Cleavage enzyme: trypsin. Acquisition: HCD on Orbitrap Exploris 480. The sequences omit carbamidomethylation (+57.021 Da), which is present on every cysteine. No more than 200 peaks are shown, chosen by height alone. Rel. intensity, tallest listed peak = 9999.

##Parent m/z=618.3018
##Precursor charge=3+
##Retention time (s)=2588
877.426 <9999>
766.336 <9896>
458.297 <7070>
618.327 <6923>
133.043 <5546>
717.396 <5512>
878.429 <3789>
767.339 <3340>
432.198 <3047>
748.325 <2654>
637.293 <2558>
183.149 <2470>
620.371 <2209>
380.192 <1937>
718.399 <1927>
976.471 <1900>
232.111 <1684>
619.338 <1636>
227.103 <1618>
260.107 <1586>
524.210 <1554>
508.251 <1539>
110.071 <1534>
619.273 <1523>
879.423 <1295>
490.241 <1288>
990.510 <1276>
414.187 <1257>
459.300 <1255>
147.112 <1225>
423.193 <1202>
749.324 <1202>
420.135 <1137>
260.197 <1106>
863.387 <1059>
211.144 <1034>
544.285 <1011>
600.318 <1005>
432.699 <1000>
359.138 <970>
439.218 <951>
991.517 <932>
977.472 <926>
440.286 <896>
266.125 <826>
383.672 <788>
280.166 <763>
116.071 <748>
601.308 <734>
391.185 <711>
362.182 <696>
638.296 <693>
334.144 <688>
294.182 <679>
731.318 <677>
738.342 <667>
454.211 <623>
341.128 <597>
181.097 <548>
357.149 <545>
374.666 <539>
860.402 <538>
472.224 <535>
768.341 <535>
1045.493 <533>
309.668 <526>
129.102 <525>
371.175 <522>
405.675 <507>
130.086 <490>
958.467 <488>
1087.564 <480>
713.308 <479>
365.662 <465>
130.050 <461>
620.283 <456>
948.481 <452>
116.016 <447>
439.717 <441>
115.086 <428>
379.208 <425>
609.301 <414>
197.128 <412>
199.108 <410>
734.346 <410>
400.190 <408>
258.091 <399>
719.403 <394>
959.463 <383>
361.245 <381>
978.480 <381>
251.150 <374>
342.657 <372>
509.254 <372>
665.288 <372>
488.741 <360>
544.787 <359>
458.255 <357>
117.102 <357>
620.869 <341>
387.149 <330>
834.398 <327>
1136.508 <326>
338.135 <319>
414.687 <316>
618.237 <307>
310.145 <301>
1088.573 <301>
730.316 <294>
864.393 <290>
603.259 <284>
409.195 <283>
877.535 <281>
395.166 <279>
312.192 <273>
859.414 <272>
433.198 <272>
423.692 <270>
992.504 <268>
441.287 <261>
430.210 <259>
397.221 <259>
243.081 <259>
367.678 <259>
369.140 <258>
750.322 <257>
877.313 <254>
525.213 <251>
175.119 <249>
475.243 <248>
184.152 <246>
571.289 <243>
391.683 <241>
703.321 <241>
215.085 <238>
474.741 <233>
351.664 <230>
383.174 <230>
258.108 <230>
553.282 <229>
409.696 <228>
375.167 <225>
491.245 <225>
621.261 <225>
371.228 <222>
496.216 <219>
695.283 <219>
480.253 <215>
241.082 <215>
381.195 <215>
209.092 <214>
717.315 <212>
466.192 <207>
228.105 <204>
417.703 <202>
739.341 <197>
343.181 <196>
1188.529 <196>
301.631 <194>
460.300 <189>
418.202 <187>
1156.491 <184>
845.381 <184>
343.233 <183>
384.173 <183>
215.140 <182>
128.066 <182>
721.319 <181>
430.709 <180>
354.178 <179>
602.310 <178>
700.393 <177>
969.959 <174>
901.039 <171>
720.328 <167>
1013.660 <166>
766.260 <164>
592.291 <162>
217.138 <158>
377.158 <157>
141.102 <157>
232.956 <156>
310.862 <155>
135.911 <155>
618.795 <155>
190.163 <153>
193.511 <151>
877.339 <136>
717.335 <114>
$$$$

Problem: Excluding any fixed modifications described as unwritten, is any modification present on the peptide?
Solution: Modifications to report: none.

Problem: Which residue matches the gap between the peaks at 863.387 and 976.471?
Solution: A difference of 113.084 is observed; it matches leucine or isoleucine (L/I), residue mass 113.084.

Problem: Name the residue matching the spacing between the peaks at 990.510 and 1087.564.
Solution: Peak-to-peak difference 97.054; matches proline (P), residue mass 97.053.

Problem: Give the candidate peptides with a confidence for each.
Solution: ELHQEEPLCVCPTLK
Confidence: 99%

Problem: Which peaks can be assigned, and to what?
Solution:
* 147.112 = y1
* 260.197 = y2
* 361.245 = y3
* 458.297 = y4
* 309.668 = y5²⁺
* 717.396 = y6
* 877.426 = y7
* 439.218 = y7²⁺
* 990.510 = y8
* 1087.564 = y9
* 544.285 = y9²⁺
* 380.192 = b3
* 508.251 = b4
* 637.293 = b5
* 766.336 = b6
* 383.672 = b6²⁺
* 863.387 = b7
* 432.198 = b7²⁺
* 976.471 = b8
* 488.741 = b8²⁺
* 1136.508 = b9
* 129.102 = y1-H2O
* 130.086 = y1-NH3
* 343.233 = y3-H2O
* 440.286 = y4-H2O
* 600.318 = y5-H2O
* 859.414 = y7-H2O
* 860.402 = y7-NH3
* 430.210 = y7-H2O²⁺
* 362.182 = b3-H2O
* 490.241 = b4-H2O
* 310.145 = b5-H2O²⁺
* 748.325 = b6-H2O
* 374.666 = b6-H2O²⁺
* 845.381 = b7-H2O
* 423.193 = b7-H2O²⁺
* 958.467 = b8-H2O
* 215.140 = a2
* 480.253 = a4
* 609.301 = a5
* 738.342 = a6
* 948.481 = a8
* 181.097 = internal PT-H2O
* 183.149 = internal PL-CO
* 199.108 = internal PT
* 209.092 = internal EP-H2O
* 211.144 = internal PL
* 227.103 = internal EP
* 232.111 = internal CV-CO
* 251.150 = internal LH
* 258.091 = internal CP
* 258.108 = internal QE
* 260.107 = internal CV
* 266.125 = internal HQ
* 294.182 = internal PTL-H2O
* 312.192 = internal PTL
* 341.128 = internal CPT-H2O
* 359.138 = internal CPT
* 369.140 = internal QEE-H2O
* 371.175 = internal PLC
* 377.158 = internal HQE-H2O
* 379.208 = internal LHQ
* 387.149 = internal QEE
* 395.166 = internal HQE
* 420.135 = internal CVC
* 472.224 = internal CPTL
* 524.210 = internal HQEE
* 110.071 = H immonium
* 133.043 = C(cam) immonium
* 184.152 = internal PL-CO iso1
* 228.105 = internal EP iso1
* 375.167 = b6-H2O²⁺ iso1
* 381.195 = b3 iso1
* 384.173 = b6²⁺ iso1
* 423.692 = b7-H2O²⁺ iso1
* 430.709 = y7-H2O²⁺ iso1
* 432.699 = b7²⁺ iso1
* 433.198 = b7²⁺ iso2
* 439.717 = y7²⁺ iso1
* 441.287 = y4-H2O iso1
* 459.300 = y4 iso1
* 460.300 = y4 iso2
* 491.245 = b4-H2O iso1
* 509.254 = b4 iso1
* 525.213 = internal HQEE iso1
* 544.787 = y9²⁺ iso1
* 638.296 = b5 iso1
* 718.399 = y6 iso1
* 719.403 = y6 iso2
* 739.341 = a6 iso1
* 749.324 = b6-H2O iso1
* 750.322 = b6-H2O iso2
* 767.339 = b6 iso1
* 768.341 = b6 iso2
* 864.393 = b7 iso1
* 878.429 = y7 iso1
* 959.463 = b8-H2O iso1
* 977.472 = b8 iso1
* 978.480 = b8 iso2
* 991.517 = y8 iso1
* 1088.573 = y9 iso1

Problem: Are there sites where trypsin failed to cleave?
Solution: Zero.

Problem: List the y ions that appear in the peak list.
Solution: y1, y2, y3, y4, y5, y6, y7, y8 and y9.